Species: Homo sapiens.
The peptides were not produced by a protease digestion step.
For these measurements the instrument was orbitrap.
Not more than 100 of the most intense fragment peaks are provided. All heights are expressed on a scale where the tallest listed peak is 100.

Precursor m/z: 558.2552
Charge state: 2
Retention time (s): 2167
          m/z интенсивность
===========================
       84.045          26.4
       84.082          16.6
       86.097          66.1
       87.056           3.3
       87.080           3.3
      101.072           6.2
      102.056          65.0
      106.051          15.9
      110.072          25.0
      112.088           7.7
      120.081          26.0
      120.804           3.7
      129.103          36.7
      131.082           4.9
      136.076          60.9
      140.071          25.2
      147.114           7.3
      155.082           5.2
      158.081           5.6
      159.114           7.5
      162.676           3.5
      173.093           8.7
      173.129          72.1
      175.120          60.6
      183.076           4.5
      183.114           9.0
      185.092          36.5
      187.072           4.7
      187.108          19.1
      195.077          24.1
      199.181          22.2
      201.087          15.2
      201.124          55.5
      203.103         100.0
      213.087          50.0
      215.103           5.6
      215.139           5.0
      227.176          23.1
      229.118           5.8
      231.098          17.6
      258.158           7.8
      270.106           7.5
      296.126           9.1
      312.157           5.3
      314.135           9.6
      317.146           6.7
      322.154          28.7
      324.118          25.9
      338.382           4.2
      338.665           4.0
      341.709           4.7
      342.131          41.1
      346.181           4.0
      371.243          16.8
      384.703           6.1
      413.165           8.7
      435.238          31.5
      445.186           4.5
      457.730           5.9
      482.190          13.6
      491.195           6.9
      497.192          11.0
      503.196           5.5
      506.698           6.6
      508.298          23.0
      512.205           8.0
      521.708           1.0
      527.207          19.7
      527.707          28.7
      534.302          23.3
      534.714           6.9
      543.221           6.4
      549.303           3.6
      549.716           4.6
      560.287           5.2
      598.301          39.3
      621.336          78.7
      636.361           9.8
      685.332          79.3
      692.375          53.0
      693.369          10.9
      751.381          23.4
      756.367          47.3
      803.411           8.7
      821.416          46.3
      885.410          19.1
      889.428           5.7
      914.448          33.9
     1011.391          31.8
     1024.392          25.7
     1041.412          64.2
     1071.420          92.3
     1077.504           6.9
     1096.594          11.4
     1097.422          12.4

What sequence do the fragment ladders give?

In neutral form, the 2+ precursor at m/z 558.2552 has a mass of 1114.496 Da.

From the C-terminus, the y series, with water plus one proton (19.018) as its origin:
y1 175.120: +156.102 = R
y2 322.154: +147.034 = M(+15.99)
y3 435.238: +113.084 = L/I
y4 598.301: +163.063 = Y
y5 685.332: +87.031 = S
y6 756.367: +71.035 = A
y7 885.410: +129.043 = E
Gap from the last y ion to MH+: 230.09 = perhaps E + T, or M + V (order unknown)

What the steps support is [230.09]EASYLM[Oxidation]R; they leave the rest open. I and L are not distinguished.

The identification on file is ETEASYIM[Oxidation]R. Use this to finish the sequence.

ET weighs 230.090, for the gap of 230.09.
Its calculated mass is 1114.496 Da, and the precursor gives 1114.496.

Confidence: very strong
Matched peaks:
m/z 203.103: a2
m/z 685.332: y5
m/z 621.336: y5-CH4SO
m/z 86.097: Imm-L/I
m/z 102.056: a1
m/z 136.076: Imm-Y
m/z 175.120: y1
m/z 692.375: y6-CH4SO
m/z 213.087: b2-H2O
m/z 756.367: y6
m/z 821.416: y7-CH4SO
m/z 342.131: b3-H2O
m/z 598.301: y4
m/z 435.238: y3
m/z 322.154: y2
m/z 84.045: Imm-E-H2O
m/z 534.302: y4-CH4SO
m/z 885.410: y7
m/z 231.098: b2
m/z 413.165: b4-H2O
m/z 258.158: y2-CH4SO
m/z 112.088: Imm-R-NH3